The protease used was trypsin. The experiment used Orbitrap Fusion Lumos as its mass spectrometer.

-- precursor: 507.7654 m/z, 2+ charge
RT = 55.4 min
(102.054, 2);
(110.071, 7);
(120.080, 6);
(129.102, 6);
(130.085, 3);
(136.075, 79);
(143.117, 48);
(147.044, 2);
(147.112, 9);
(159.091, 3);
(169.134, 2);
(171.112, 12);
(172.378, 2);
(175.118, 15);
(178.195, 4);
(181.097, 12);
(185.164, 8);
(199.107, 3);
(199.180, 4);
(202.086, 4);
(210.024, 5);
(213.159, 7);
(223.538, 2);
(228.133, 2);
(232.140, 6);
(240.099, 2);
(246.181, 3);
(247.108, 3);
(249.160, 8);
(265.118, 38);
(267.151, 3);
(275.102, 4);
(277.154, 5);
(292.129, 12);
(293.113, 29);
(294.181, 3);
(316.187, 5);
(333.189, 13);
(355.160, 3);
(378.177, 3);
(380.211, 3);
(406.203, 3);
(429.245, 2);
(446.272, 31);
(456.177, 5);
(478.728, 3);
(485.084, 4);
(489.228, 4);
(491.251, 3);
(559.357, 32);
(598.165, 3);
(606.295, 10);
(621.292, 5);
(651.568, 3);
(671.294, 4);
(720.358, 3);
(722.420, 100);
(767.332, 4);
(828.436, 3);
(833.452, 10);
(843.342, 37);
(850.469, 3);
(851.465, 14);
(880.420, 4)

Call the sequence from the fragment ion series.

A neutral mass of 1013.516 Da follows from the precursor at m/z 507.7654 with charge 2+.

y-ion ladder, read starting at the C-terminus, from H2O plus a proton (19.018):
y1 175.118: +156.100 = R
y2 232.140: +57.022 = G
y3 333.189: +101.049 = T
y4 446.272: +113.083 = L/I
y5 559.357: +113.085 = L/I
y6 722.420: +163.063 = Y
y7 851.465: +129.045 = possibly E
From: last y ion; to: whole peptide (MH+); difference: 163.06 = Y

From the N-terminus, the b series, with one proton (1.007) as its origin:
b2 293.113: +292.106 = perhaps E + Y (order unknown)
b3 456.177: +163.064 = Y

That gives Y<129.045>YLLTGR; these steps do not settle the rest. Read L as L or I.

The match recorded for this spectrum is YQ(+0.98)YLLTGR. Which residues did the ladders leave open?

129.045 = Q(+0.98) (calculated 129.043)
Total: 1013.518 Da calculated, 1013.516 Da from the precursor.

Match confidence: very strong
Ion assignments: y1 +R (175.118) | y2 +G (232.140) | y3 +T (333.189) | y4 +L (446.272) | y5 +L (559.357) | y6 +Y (722.420) | y7 +Q(+0.98) (851.465) | b2 +YQ(+0.98) (293.113) | b3 +Y (456.177) | y4-NH3 (429.245) | y7-H2O (833.452) | b2-H2O (275.102) | a2 (265.118) | int(YL-CO) (249.160) | int(YL) (277.154) | imm. Y (136.075)